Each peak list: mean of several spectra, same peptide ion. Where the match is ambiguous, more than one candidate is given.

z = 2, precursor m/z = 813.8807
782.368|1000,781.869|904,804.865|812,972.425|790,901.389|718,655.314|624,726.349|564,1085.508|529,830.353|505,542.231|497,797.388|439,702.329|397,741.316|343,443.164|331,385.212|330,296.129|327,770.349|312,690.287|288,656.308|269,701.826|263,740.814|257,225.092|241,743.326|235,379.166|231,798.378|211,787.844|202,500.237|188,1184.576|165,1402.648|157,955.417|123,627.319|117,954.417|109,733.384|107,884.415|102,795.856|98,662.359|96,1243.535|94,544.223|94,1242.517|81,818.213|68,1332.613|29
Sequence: SHAM(ox)VLAASNEDHTK (99%)
Formula: C66H107N21O25S
Calculated monoisotopic mass: 1625.7468 Da
Intensity explained: 96%
Cleavages seen: 13 of 14
Explained peaks:
m/z 225.092: b2+
m/z 296.129: b3+
m/z 379.166: b4-CH4SO+
m/z 385.212: y3+
m/z 443.164: b4+
m/z 500.237: y4+
m/z 542.231: b5+
m/z 627.319: a6+
m/z 655.314: b6+
m/z 656.308: b6+ iso1
m/z 662.359: b7-CH4SO+
m/z 690.287: b13++
m/z 701.826: y13++
m/z 702.329: y13++ iso1
m/z 726.349: b7+
m/z 733.384: b8-CH4SO+
m/z 740.814: b14++
m/z 741.316: b14++ iso1
m/z 743.326: y6+
m/z 770.349: y14++
m/z 781.869: precursor-CH4SO++
m/z 782.368: precursor-CH4SO++ iso1
m/z 797.388: b8+
m/z 798.378: b8+ iso1
m/z 804.865: precursor-H2O++
m/z 830.353: y7+
m/z 884.415: b9+
m/z 901.389: y8+
m/z 954.417: y9-H2O+
m/z 955.417: y9-H2O+ iso1
m/z 972.425: y9+
m/z 1085.508: y10+
m/z 1184.576: y11+
m/z 1242.517: b12+
m/z 1243.535: b12+ iso1
m/z 1402.648: y13+

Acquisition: Sample origin: Zea mays. Fragmentation: CID.